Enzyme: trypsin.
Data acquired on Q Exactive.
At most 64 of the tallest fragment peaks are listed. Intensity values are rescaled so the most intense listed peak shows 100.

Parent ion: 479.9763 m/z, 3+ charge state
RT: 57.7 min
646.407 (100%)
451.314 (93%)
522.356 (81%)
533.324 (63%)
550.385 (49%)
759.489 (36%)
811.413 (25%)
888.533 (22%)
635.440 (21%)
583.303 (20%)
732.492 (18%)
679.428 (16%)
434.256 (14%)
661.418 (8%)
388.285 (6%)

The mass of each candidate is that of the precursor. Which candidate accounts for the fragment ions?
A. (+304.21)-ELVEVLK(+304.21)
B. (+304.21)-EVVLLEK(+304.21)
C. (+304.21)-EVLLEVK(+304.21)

Best fit: C
In terms of matched b and y ions, the counts are 3 for A, 3 for B and 8 for C.

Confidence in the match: secure
Fragment assignments: 451.314 = y1, 550.385 = y2, 679.428 = y3, 434.256 = b1, 533.324 = b2, 646.407 = b3, 759.489 = b4, 888.533 = b5, 661.418 = y3-H2O